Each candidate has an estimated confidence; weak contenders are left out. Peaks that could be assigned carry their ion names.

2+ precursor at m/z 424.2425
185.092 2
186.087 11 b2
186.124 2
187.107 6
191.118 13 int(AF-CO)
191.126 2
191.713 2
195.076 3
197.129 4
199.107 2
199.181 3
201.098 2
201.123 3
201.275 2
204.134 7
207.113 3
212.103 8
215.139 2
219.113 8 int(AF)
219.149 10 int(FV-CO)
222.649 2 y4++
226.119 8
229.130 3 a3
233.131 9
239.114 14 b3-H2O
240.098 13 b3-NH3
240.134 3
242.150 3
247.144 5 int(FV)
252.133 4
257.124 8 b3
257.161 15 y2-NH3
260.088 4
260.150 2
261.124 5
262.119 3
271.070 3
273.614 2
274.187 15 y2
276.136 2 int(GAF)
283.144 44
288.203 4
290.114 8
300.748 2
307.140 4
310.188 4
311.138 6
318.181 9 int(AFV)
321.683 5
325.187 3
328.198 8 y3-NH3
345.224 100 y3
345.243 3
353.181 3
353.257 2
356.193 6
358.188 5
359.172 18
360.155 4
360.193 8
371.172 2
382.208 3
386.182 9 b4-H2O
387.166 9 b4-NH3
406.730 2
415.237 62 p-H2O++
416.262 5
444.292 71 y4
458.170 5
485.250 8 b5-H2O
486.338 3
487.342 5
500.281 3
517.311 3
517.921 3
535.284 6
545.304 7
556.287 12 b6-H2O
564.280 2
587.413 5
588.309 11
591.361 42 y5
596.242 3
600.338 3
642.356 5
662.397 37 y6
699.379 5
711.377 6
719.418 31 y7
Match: QGAFVAVR
Match probability: 99%
PTMs: none
Formula: C38H62N12O10
Matched intensity: 62%
Backbone bonds with an ion: 6 of 7
Protein match: Hydrogenase/sulfur reductase, gamma subunit (hydG-1, Q8KB97)
Neutral mass: 846.470 Da
Order not fixed by the main ion series: V7-R8

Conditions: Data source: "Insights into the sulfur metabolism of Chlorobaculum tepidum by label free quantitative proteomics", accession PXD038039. Sample from Chlorobaculum tepidum TLS. Conditions of this sample: material: whole cell lysate; time: 20 hours post incubation. Protease: trypsin. Precursors were fragmented using HCD.